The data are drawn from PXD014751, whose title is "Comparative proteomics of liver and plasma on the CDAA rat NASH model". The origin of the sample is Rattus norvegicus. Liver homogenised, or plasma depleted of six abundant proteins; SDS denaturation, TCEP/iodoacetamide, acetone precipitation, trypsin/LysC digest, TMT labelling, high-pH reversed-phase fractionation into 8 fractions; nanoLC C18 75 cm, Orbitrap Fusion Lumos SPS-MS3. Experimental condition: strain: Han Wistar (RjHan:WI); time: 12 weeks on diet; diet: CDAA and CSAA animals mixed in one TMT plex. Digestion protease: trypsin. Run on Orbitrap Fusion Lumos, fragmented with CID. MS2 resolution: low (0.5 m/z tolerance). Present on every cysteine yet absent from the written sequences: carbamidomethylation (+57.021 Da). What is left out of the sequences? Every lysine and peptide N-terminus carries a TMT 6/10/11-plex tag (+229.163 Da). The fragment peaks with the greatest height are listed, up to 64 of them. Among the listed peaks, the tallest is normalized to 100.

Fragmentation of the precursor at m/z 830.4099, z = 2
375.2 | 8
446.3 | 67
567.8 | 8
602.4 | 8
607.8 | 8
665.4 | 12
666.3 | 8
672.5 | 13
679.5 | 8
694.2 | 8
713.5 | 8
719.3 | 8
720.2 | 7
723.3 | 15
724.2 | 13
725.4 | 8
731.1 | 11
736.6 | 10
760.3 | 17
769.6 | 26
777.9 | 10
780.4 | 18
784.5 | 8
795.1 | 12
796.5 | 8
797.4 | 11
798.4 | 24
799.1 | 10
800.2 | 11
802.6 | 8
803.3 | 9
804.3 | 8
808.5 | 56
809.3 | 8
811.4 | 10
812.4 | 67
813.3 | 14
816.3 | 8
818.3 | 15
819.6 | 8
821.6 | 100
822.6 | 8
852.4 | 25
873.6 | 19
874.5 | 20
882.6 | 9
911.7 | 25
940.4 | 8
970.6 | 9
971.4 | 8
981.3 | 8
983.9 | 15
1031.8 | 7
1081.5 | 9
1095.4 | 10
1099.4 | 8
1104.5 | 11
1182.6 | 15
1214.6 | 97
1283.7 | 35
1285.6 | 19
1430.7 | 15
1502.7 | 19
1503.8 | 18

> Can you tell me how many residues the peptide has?
A total of 12 residues.

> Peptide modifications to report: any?
No modification to report.

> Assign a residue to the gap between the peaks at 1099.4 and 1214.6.
That is a gap of 115.2, so it matches aspartate (D) (residue mass 115.0).

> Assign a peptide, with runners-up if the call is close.
FTSNEYQDALSR (near certain)

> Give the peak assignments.
375.2 → y3+
446.3 → y4+
852.4 → y7+
1095.4 → y9+
1182.6 → y10+
1283.7 → y11+
679.5 → b4+
808.5 → b5+
1099.4 → b7+
1214.6 → b8+
1285.6 → b9+
1081.5 → b7-H2O+
780.4 → a5+
821.6 → precursor-H2O++

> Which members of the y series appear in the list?
y3, y4, y7, y9, y10 and y11.

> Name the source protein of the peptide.
N-acetylgalactosamine-6-sulfatase (Galns, Q32KJ6), residues 458 to 469.